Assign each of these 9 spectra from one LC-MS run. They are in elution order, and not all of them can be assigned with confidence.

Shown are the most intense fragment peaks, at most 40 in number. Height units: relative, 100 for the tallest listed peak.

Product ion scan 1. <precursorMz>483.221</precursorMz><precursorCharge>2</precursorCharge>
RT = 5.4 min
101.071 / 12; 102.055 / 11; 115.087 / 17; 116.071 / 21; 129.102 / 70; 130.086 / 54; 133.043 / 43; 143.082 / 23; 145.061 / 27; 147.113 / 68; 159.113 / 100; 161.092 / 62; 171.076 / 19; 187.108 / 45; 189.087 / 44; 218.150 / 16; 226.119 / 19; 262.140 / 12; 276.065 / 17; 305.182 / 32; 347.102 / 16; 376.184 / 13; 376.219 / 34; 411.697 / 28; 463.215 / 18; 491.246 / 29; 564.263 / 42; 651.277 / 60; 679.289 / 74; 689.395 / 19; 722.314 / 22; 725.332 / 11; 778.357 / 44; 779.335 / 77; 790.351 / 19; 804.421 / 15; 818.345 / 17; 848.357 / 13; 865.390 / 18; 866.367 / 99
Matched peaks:
y(1)+	147.11
y(2)+	218.15
y(3)+	305.18
y(4)+	376.22
y(5)+	491.25
y(6)+	651.28
y(7)+	722.31
y(8)+	779.34
y(9)+	866.37
b(2)+	187.11
y(1)-H2O+	129.10
y(1)-NH3+	130.09
y(9)-H2O+	848.36
b(3)-H2O+	226.12
a(2)+	159.11
internal-SG	145.06
internal-C[+57.0215]D	276.07
internal-AC[+57.0215]D	347.10
imm. C(cam)	133.04
Top hit: VSGAC[+57.0215]DASAK [0.99]
Modifications: carbamidomethylation on C5; Chemical formula: C37H64N12O16S; Theoretical neutral mass: 964.4284 Da; Explained intensity: 61%; Bond coverage: 9 of 9; Protein match: Guanine nucleotide-binding protein subunit beta (Q6TQF6)

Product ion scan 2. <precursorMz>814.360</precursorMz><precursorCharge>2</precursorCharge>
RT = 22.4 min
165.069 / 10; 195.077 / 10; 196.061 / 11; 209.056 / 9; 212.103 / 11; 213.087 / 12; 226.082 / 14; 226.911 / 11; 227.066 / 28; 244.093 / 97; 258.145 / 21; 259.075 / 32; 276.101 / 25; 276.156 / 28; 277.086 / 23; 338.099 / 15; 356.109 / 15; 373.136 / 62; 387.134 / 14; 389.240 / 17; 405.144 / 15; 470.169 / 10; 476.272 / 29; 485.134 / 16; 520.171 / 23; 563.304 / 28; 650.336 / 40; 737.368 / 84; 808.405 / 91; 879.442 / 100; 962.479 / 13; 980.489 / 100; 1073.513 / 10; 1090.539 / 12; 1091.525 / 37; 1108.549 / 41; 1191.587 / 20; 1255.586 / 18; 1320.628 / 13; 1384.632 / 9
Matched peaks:
y(2)+	276.16
y(3)+	389.24
y(4)+	476.27
y(5)+	563.30
y(6)+	650.34
y(7)+	737.37
y(8)+	808.41
y(9)+	879.44
y(10)+	980.49
y(11)+	1108.55
y(12)+	1255.59
y(13)+	1384.63
b(2)+	244.09
b(3)+	373.14
b(4)+	520.17
y(2)-H2O+	258.15
y(10)-H2O+	962.48
y(11)-H2O+	1090.54
y(11)-NH3+	1091.53
y(12)-CH4SO+	1191.59
y(13)-CH4SO+	1320.63
b(2)-H2O+	226.08
b(2)-NH3+	227.07
b(3)-NH3+	356.11
internal-EM[+15.9949]-H2O	259.08
internal-M[+15.9949]Q	276.10
internal-EM[+15.9949]	277.09
internal-QEM[+15.9949]-H2O	387.13
internal-QEM[+15.9949]	405.14
Top hit: DQEM[+15.9949]QTAASSSSLEK [0.99]
Modifications: oxidation on M4; Chemical formula: C63H106N18O30S; Theoretical neutral mass: 1626.7043 Da; Explained intensity: 89%; Bond coverage: 12 of 14

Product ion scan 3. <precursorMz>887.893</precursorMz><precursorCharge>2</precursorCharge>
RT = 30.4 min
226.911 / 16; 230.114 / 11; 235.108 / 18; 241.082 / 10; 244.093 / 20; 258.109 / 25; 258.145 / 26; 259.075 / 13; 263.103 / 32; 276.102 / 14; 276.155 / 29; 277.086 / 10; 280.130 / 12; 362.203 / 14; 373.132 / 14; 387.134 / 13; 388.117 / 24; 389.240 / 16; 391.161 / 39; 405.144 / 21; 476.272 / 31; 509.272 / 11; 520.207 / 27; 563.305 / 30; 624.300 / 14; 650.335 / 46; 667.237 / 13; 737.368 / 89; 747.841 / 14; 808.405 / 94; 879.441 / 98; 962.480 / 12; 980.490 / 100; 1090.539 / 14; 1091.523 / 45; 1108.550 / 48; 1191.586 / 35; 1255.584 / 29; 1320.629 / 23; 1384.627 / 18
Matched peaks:
y(2)+	276.16
y(3)+	389.24
y(4)+	476.27
y(5)+	563.31
y(6)+	650.34
y(7)+	737.37
y(8)+	808.41
y(9)+	879.44
y(10)+	980.49
y(11)+	1108.55
y(12)+	1255.58
y(13)+	1384.63
b(2)+	263.10
b(3)+	391.16
b(4)+	520.21
b(5)+	667.24
y(2)-H2O+	258.15
y(10)-H2O+	962.48
y(11)-H2O+	1090.54
y(11)-NH3+	1091.52
y(12)-CH4SO+	1191.59
y(13)-CH4SO+	1320.63
y(14)-H2O++	747.84
a(2)+	235.11
internal-QT	230.11
internal-DQ	244.09
internal-QE	258.11
internal-EM[+15.9949]-H2O	259.08
internal-M[+15.9949]Q	276.10
internal-EM[+15.9949]	277.09
internal-QEM[+15.9949]-H2O	387.13
internal-QEM[+15.9949]	405.14
Top hit: FDQEM[+15.9949]QTAASSSSLEK [0.99]
Modifications: oxidation on M5; Chemical formula: C72H115N19O31S; Theoretical neutral mass: 1773.7727 Da; Explained intensity: 90%; Bond coverage: 13 of 15

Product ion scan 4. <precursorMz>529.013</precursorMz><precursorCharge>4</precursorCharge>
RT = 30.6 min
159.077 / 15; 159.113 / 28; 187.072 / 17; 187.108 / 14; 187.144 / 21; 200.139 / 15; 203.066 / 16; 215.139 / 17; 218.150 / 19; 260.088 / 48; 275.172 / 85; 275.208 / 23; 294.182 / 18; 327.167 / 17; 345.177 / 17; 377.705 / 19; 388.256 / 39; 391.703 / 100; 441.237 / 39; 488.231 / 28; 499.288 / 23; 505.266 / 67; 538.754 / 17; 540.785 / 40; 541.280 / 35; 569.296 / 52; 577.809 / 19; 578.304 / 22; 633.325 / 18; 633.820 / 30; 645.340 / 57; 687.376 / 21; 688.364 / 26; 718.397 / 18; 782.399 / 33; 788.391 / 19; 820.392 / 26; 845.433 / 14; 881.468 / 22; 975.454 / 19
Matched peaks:
y(2)+	218.15
y(3)+	275.17
y(4)+	388.26
y(7)+	688.36
b(5)+	645.34
b(6)+	782.40
b(6)++	391.70
b(7)+	881.47
b(7)++	441.24
b(8)++	505.27
b(9)++	540.79
b(10)++	569.30
b(11)++	633.33
y(2)-H2O+	200.14
y(5)-NH3+	499.29
b(6)-CH4SO+	718.40
b(18)-NH3++	975.45
Top hit: M[+15.9949]REIVHVQAGQC[+57.0215]GN[+0.9840]QIGAK [0.45]; M[+15.9949]REIVHVQAGQC[+57.0215]GNQ[+0.9840]IGAK [0.40]; M[+15.9949]REIVHVQAGQ[+0.9840]C[+57.0215]GNQIGAK [0.15]
Positional isomers that this scan does not fully resolve.
Protein match: Tubulin beta chain (A4D0I1)

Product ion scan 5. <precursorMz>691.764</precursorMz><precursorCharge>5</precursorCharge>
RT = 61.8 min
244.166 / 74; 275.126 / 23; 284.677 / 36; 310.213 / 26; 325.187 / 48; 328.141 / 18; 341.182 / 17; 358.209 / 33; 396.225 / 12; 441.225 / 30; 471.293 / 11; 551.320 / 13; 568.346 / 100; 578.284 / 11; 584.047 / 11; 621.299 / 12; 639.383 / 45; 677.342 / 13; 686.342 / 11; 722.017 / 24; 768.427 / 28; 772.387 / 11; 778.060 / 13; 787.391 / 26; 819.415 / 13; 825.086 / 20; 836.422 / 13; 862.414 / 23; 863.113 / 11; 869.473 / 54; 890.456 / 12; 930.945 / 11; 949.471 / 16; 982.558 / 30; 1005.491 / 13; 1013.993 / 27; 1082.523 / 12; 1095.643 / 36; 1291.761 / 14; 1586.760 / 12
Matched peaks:
y(2)+	244.17
y(3)+	358.21
y(4)+	471.29
y(5)+	568.35
y(5)++	284.68
y(6)+	639.38
y(7)+	768.43
y(8)+	869.47
y(9)+	982.56
y(10)+	1095.64
y(12)+	1291.76
b(3)+	441.23
b(4)+	578.28
b(13)++	836.42
b(15)++	949.47
b(16)++	1013.99
b(17)++	1082.52
b(17)+++	722.02
b(19)+++	787.39
b(20)+++	825.09
y(3)-NH3+	341.18
y(5)-NH3+	551.32
internal-HH	275.13
internal-PVL	310.21
internal-PLN	325.19
internal-W[+3.9949]H	328.14
internal-APLN	396.23
Top hit: IW[+3.9949]HHTFYNELRVAPEEHPVLLTEAPLNPK [0.85]
Modifications: oxidation to kynurenine on W2; Chemical formula: C160H240N42O44; Theoretical neutral mass: 3453.7834 Da; Explained intensity: 83%; Bond coverage: 15 of 28; Protein match: Beta actin (A4D0I0)

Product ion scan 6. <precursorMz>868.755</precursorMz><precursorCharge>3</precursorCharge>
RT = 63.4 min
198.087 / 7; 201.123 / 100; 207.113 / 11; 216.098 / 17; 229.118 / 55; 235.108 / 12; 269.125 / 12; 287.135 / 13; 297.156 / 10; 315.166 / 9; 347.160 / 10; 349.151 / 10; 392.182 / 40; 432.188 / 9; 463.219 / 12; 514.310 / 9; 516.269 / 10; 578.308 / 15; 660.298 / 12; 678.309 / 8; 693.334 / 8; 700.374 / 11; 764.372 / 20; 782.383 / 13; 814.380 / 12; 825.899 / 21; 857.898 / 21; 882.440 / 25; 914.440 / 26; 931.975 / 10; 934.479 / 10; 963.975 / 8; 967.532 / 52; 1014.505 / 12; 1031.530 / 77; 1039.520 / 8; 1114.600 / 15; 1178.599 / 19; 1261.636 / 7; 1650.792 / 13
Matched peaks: none
Top hit: none found

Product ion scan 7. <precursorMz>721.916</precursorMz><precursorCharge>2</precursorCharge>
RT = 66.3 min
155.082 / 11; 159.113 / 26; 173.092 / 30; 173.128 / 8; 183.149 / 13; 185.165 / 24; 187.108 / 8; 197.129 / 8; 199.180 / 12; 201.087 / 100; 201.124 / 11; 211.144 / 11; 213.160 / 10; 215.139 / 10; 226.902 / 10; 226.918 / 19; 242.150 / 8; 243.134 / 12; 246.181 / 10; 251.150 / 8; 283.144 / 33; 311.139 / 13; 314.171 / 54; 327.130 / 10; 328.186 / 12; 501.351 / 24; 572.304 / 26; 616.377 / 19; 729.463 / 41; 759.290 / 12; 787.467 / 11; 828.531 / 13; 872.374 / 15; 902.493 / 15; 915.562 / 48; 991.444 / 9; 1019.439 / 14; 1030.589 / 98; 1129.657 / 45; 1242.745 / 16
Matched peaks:
y(4)+	501.35
y(5)+	616.38
y(6)+	729.46
y(7)+	828.53
y(8)+	915.56
y(9)+	1030.59
y(10)+	1129.66
y(11)+	1242.75
b(2)+	201.09
b(3)+	314.17
a(2)+	173.09
internal-SV-CO	159.11
internal-LV-CO	185.17
internal-SV	187.11
internal-LV	213.16
internal-EL-CO	215.14
internal-EL	243.13
internal-LVD	328.19
Top hit: AELVDSVLDVVRK [0.99]
Modifications: none; Chemical formula: C63H111N17O21; Theoretical neutral mass: 1441.8140 Da; Explained intensity: 67%; Bond coverage: 8 of 12; Protein match: Tubulin beta chain (A4D0I1)

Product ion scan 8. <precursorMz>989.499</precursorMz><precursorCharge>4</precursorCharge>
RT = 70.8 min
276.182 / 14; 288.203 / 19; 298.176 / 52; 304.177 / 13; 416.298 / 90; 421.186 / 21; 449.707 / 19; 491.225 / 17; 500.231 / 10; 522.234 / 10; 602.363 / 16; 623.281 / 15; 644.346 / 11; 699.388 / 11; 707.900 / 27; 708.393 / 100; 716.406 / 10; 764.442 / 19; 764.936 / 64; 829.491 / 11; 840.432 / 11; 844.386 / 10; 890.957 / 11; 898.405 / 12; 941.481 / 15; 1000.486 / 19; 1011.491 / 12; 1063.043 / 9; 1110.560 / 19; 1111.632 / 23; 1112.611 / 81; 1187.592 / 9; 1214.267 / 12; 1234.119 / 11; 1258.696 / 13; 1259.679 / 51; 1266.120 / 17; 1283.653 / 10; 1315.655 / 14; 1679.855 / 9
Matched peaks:
y(3)+	416.30
y(5)+	602.36
y(6)+	716.41
y(7)+	829.49
y(10)+	1111.63
y(11)+	1258.70
y(12)++	707.90
y(13)++	764.44
b(3)-H2O+	298.18
internal-C[+47.9847]LR	421.19
internal-TC[+47.9847]LR	522.23
Top hit: LTTPTYGDLNHLVSATM[+15.9949]SGVTTC[+47.9847]LRFPGQLNADLRK [0.25]

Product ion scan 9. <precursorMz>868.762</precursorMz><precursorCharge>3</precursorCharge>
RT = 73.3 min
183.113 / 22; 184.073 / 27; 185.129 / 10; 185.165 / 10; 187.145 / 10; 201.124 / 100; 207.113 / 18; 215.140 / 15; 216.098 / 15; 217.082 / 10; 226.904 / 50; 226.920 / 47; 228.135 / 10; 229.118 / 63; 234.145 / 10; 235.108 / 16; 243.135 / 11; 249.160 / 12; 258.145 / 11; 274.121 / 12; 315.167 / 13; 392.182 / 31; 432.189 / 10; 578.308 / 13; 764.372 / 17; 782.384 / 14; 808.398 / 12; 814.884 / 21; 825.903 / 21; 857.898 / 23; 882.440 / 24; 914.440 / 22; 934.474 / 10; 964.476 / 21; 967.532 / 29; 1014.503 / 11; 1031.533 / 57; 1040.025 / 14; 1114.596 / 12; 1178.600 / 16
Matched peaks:
y(4)+	578.31
y(6)+	764.37
y(8)+	934.47
y(9)+	1031.53
y(10)+	1178.60
b(2)+	229.12
b(3)+	392.18
y(2)-NH3+	258.15
y(9)-CH4SO+	967.53
y(9)-NH3+	1014.50
y(10)-CH4SO+	1114.60
a(2)+	201.12
internal-GGT	216.10
internal-NTV	315.17
Top hit: DLYANTVLSGGTTMFPGIADRM[+15.9949]QK at M+2 [0.60]; DLYANTVLSGGSTMYPGIADRM[+15.9949]QK [0.25]
Another sequence also explains some of the peaks.

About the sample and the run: Organism: Doryteuthis pealeii. The digestion used trypsin. The fragmentation method was HCD, and the measurements were made on Orbitrap Exploris 480.